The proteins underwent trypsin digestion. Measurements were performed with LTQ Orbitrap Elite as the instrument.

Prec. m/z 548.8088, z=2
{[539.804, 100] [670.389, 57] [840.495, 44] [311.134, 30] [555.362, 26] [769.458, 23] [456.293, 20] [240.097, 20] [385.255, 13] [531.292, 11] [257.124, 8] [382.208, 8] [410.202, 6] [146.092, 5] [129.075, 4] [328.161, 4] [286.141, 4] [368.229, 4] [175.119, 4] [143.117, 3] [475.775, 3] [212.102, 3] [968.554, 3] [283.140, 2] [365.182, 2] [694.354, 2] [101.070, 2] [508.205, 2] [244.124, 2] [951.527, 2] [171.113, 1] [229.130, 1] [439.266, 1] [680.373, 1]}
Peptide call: QQAVDVAPIR
Conf.: 99%
Elemental formula: C47H81N15O15 | Calculated mass: 1095.6037 Da | Precursor error: -0.6 ppm | Explained intensity: 91% | Observed mass: 1095.603 Da
Labelled peaks: a1 at 101.07, AV-CO internal at 143.12, AV internal at 171.11, y1 at 175.12, a2 at 229.13, b2-NH3 at 240.10, b2 at 257.12, AVD internal at 286.14, b3-NH3 at 311.13, b3 at 328.16, y3-NH3 at 368.23, y3 at 385.26, b4-NH3 at 410.20, y4-NH3 at 439.27, y4 at 456.29, y9-H2O^2+ at 475.78, precursor-H2O^2+ at 539.80, y5 at 555.36, y6 at 670.39, b7-H2O at 694.35, y7 at 769.46, y8 at 840.50, y9-NH3 at 951.53, y9 at 968.55